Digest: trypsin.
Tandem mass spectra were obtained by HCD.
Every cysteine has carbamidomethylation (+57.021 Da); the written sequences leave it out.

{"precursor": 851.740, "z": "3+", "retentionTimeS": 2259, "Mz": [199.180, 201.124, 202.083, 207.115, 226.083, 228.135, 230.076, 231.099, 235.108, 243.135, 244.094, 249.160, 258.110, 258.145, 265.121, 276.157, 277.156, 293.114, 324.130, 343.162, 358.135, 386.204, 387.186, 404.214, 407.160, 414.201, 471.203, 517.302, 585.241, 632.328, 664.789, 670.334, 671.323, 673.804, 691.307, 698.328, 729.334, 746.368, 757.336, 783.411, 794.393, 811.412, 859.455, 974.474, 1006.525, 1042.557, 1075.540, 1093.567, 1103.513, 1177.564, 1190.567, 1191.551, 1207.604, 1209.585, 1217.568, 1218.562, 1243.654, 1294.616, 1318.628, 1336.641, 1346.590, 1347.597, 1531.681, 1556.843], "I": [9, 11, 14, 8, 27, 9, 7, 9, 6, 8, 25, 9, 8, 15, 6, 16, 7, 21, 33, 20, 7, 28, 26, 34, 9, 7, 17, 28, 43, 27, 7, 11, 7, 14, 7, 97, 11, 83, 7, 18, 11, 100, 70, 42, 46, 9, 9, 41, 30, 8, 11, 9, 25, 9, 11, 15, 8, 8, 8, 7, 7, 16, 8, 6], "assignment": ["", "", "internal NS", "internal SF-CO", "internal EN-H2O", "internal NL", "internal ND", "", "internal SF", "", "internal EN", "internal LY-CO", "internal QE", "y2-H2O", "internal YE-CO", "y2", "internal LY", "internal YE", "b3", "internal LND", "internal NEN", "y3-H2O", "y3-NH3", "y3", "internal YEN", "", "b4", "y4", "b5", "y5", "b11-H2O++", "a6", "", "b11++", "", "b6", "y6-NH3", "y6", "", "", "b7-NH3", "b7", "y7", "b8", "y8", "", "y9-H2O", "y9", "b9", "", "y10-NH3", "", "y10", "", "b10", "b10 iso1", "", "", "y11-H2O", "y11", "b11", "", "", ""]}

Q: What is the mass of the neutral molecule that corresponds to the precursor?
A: The value is 2552.198 Da, the product of (m/z − 1.00728) and 3.

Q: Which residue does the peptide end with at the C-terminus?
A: That is lysine (K).

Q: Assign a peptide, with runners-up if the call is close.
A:
  DAHFNLLYENENSFLNDIQEK (very strong)

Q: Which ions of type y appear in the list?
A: y2, y3, y4, y5, y6, y7, y8, y9, y10 and y11.